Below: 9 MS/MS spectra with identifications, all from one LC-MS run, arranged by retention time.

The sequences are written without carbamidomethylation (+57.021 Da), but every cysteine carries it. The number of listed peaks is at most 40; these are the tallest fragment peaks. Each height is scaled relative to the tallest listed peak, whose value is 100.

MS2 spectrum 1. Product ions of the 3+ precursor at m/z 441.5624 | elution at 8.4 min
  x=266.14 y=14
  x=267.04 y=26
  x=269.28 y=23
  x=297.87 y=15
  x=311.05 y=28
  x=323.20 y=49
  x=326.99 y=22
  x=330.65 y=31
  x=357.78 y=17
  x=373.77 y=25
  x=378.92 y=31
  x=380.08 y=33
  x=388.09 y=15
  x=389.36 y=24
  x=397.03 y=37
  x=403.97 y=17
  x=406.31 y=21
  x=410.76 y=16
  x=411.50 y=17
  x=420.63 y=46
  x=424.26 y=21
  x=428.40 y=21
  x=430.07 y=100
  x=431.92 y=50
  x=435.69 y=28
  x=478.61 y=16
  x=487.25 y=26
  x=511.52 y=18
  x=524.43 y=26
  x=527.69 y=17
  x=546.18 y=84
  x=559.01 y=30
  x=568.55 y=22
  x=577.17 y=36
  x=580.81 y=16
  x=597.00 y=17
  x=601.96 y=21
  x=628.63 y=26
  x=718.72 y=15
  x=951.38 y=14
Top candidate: TKM(+15.99)SITVNNNGK (90%)
Calculated monoisotopic mass: 1321.6660 Da
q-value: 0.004
Protein's organism: Lactiplantibacillus plantarum
Neutral mass: 1321.665 Da
Annotated peaks: y4 (431.92) | y5 (546.18) | y6^2 (323.20) | y7^2 (373.77) | y8^2 (430.07) | b5 (577.17) | b7^2 (389.36) | b6-H2O^2 (330.65) | b7-H2O^2 (380.08) | precursor-H2O^3 (435.69)

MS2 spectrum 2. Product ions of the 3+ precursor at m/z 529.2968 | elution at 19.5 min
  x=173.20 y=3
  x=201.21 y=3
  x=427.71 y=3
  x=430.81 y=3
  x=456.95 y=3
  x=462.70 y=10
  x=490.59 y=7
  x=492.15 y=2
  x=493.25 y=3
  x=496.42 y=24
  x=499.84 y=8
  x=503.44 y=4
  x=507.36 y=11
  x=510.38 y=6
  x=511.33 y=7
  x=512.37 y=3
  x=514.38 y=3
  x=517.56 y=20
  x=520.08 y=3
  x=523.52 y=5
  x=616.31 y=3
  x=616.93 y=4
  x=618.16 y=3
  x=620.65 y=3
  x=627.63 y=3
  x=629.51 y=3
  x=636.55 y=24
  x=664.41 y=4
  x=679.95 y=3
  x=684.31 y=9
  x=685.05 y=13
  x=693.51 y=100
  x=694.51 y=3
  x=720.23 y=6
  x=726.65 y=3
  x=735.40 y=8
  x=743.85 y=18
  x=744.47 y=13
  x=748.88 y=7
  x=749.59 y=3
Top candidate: VTNGGKTYTFTLRK (90%)
Calculated monoisotopic mass: 1584.8624 Da
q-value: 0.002
Protein's organism: Lactiplantibacillus plantarum
Neutral mass: 1584.869 Da
Annotated peaks: y4 (517.56) | y5 (664.41) | y11^2 (636.55) | y12^2 (693.51) | y12^3 (462.70) | y13^2 (743.85) | y13^3 (496.42) | b2 (201.21) | y12-H2O^2 (684.31) | a2 (173.20)

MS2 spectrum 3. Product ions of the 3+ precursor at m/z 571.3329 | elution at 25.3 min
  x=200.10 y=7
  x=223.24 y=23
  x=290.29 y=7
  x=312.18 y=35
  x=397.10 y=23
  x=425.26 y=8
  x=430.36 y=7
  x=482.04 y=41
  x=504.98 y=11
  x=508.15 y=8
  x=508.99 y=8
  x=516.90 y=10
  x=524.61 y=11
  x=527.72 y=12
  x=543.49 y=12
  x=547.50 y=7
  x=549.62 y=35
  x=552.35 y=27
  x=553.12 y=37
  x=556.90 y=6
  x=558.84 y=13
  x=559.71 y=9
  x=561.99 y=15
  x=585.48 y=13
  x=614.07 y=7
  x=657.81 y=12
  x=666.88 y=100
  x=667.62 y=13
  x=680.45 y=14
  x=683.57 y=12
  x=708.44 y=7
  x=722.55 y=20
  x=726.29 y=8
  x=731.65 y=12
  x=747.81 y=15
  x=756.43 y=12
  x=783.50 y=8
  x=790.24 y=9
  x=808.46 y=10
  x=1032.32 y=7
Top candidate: SYEPKVTVQHILVAK (99%)
Calculated monoisotopic mass: 1710.9669 Da
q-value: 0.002
Protein's organism: Lactiplantibacillus plantarum
Neutral mass: 1710.977 Da
Annotated peaks: y4 (430.36) | y5 (543.49) | y6 (680.45) | y7 (808.46) | y9^2 (504.98) | y12^2 (666.88) | y13^2 (731.65) | b9 (1032.32) | b9^2 (516.90) | b10^2 (585.48) | b13^2 (747.81) | b14^2 (783.50) | y2-H2O (200.10) | y13-H2O^2 (722.55) | a2 (223.24)

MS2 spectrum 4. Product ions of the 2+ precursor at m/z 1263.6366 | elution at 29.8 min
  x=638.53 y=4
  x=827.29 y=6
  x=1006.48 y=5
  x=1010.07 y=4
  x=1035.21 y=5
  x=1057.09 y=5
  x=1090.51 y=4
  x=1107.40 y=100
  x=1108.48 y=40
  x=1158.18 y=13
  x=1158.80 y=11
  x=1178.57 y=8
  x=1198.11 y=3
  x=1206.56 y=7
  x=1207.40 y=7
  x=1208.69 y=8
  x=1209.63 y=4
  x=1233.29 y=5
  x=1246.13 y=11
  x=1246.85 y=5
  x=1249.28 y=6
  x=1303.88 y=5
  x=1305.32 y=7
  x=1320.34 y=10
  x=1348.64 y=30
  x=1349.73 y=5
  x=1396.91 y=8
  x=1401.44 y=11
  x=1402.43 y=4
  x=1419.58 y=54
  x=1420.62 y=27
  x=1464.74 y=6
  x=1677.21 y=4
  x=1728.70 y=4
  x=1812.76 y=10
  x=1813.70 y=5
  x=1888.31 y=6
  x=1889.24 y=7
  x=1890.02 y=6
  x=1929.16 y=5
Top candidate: NPTTGKDFTTDAAVPSAVDYNLTK (90%)
Calculated monoisotopic mass: 2525.2286 Da
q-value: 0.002
Protein's organism: Lactiplantibacillus plantarum
Neutral mass: 2525.259 Da
Annotated peaks: y10 (1107.40) | y11 (1206.56) | y13 (1348.64) | y17 (1812.76) | y20^2 (1057.09) | y22^2 (1158.18) | b11 (1178.57) | b12 (1249.28) | b13 (1320.34) | b14 (1419.58) | y10-NH3 (1090.51) | b14-H2O (1401.44) | y10 isotope (1108.48) | y13 isotope (1349.73) | b14 isotope (1420.62) | y17 isotope (1813.70)

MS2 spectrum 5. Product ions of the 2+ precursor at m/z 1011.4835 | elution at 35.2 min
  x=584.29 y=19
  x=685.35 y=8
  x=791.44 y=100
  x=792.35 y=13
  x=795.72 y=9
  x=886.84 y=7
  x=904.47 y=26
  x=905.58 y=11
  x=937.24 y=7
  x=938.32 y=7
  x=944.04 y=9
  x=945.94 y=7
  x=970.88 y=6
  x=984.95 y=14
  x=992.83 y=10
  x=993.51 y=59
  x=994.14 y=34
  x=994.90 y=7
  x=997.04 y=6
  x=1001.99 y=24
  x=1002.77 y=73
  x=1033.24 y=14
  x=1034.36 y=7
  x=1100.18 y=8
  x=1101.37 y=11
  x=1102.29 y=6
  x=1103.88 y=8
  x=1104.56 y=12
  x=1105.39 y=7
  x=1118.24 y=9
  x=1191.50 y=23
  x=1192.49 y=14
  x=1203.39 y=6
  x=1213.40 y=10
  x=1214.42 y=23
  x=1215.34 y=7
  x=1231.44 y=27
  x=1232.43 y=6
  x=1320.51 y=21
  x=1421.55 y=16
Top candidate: QTANWTESAELPTMDISK (90%)
Calculated monoisotopic mass: 2020.9412 Da
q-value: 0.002
Protein's organism: Lactiplantibacillus plantarum
Neutral mass: 2020.952 Da
Annotated peaks: y7 (791.44) | y8 (904.47) | y9 (1033.24) | y10 (1104.56) | y11 (1191.50) | y12 (1320.51) | y13 (1421.55) | b10 (1118.24) | b11 (1231.44) | b5-NH3 (584.29) | b6-NH3 (685.35) | b10-H2O (1100.18) | b10-NH3 (1101.37) | b11-H2O (1213.40) | b11-NH3 (1214.42) | a11 (1203.39) | precursor-H2O^2 (1002.77) | y7 isotope (792.35) | y8 isotope (905.58) | y9 isotope (1034.36) | b10-NH3 isotope (1102.29) | y10 isotope (1105.39) | y11 isotope (1192.49) | b11-NH3 isotope (1215.34) | b11 isotope (1232.43)

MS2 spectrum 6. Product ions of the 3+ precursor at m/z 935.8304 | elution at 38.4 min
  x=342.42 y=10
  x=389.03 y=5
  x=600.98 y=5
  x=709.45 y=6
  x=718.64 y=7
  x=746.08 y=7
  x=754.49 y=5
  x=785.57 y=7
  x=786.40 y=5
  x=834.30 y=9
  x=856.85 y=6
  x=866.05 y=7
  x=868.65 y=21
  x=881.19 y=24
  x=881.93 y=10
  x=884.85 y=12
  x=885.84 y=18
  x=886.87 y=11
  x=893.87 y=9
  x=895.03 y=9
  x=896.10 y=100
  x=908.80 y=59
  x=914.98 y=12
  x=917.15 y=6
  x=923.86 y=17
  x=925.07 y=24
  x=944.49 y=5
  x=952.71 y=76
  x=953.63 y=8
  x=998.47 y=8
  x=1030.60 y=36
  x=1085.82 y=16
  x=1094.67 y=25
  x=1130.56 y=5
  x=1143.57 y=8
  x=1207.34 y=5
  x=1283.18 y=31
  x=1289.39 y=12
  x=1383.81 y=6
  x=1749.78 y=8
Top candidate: QLM(+15.99)NDQGVIPIYQQASATLTRSNLK (90%)
Calculated monoisotopic mass: 2804.4491 Da
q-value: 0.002
Protein's organism: Lactiplantibacillus plantarum
Neutral mass: 2804.469 Da
Annotated peaks: y6 (718.64) | y13^2 (709.45) | y16^2 (896.10) | y17^2 (952.71) | y19^2 (1030.60) | b3 (389.03) | b6 (746.08) | b9-NH3 (998.47) | y20^2 or b10-H2O (1094.67)

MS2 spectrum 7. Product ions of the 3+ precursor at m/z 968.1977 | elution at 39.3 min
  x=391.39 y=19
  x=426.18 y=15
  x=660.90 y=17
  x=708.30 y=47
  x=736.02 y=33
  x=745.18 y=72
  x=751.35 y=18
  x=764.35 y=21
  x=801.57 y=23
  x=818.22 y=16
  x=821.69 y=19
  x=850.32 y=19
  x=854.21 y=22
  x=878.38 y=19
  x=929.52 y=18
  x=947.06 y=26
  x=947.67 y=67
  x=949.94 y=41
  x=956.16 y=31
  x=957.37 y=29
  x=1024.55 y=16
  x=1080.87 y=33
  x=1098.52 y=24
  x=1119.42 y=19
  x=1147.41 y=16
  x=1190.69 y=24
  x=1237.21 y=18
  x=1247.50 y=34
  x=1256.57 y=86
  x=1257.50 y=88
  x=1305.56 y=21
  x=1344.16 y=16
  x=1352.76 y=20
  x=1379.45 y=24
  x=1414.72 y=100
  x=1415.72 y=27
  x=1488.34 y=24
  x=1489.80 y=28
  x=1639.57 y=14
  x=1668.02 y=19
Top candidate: KATEFIQGGWEKLPGLTVTNQNVPFK (90%)
Calculated monoisotopic mass: 2901.5389 Da
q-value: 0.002
Protein's organism: Lactiplantibacillus plantarum
Neutral mass: 2901.571 Da
Annotated peaks: y3 (391.39) | y8 (947.67) | y10 (1147.41) | y13 (1414.72) | y13^2 (708.30) | y14^2 (764.35) | y22^2 (1237.21) | b7 (818.22) | b11 (1247.50) | b13^2 (745.18) | b15^2 (821.69) | b16^2 (878.38) | b23^2 (1256.57) | b24^2 (1305.56) | b13-H2O^2 (736.02) | y20-NH3^2 or y20-H2O^2 (1098.52) | y13 isotope (1415.72)

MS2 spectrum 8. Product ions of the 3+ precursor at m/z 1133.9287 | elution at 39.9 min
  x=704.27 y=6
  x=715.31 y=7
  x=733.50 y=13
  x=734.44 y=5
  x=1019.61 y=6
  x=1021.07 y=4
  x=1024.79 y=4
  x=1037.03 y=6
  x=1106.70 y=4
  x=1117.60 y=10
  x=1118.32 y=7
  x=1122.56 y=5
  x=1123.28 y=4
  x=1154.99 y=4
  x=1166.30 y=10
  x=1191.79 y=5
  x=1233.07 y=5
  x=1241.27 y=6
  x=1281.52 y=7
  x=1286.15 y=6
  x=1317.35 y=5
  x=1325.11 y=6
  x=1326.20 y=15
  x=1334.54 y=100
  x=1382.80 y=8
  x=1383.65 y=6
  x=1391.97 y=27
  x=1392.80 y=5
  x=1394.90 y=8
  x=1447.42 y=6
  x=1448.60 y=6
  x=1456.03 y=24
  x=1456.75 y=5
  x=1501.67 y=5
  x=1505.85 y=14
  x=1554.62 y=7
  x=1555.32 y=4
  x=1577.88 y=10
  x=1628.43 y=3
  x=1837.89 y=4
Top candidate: YQVVKDPSTGLNLFNSNKLDFTTLSNEQVK (99%)
Calculated monoisotopic mass: 3398.7358 Da
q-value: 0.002
Protein's organism: Lactiplantibacillus plantarum
Neutral mass: 3398.764 Da
Annotated peaks: y6 (704.27) | y9 (1019.61) | y10 (1166.30) | y11 (1281.52) | y12 (1394.90) | y16 (1837.89) | y19^2 (1106.70) | y24^2 (1334.54) | y25^2 (1391.97) | y26^2 (1456.03) | y28^3 (1037.03) | b6 (733.50) | b20^2 (1117.60) | b28^2 (1577.88) | y25-H2O^2 (1382.80) | b6-H2O (715.31) | b6 isotope (734.44)

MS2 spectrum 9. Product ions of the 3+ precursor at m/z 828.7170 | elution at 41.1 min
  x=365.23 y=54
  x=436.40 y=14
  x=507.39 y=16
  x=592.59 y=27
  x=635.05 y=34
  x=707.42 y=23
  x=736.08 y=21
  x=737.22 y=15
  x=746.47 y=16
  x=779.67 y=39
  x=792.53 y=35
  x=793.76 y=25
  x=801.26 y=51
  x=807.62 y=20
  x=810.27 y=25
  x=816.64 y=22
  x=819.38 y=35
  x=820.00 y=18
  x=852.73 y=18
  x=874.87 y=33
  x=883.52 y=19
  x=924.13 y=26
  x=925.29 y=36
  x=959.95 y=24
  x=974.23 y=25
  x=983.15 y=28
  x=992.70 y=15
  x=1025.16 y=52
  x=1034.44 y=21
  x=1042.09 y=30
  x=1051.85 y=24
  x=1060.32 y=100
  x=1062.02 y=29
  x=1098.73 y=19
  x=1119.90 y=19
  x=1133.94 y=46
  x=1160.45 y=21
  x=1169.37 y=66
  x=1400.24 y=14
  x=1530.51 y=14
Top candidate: TFIGTPYEQMDCSAFTQAAFAK (90%)
Calculated monoisotopic mass: 2483.1137 Da
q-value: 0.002
Protein's organism: Lactiplantibacillus plantarum
Neutral mass: 2483.129 Da
Annotated peaks: y3 (365.23) | y6 (635.05) | y7 (736.08) | y15^2 (852.73) | y17^2 (983.15) | y19^2 (1062.02) | b13 (1530.51) | b14^2 (801.26) | b15^2 (874.87) | b16^2 (925.29) | b18^2 (1025.16) | b19^2 (1060.32) | b20^2 (1133.94) | b21^2 (1169.37) | b21-H2O^2 (1160.45) | y11-NH3^2 or y11-H2O^2 (592.59) | y17-NH3^2 or y17-H2O^2 (974.23)

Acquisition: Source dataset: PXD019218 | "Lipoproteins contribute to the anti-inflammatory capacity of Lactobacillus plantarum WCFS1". The sample comes from Lactiplantibacillus plantarum WCFS1. Lactobacillus plantarum WCFS1 wild type and its lgt (prolipoprotein diacylglyceryl transferase) deletion mutant were compared by proteomics of culture supernatant proteins. The aim was to see how loss of lipoprotein acylation changes the secreted proteins, including release of lipoproteins. The proteins underwent trypsin digestion. Measured on LTQ Orbitrap (CID). The fragment scans are low resolution (about ±0.5 m/z).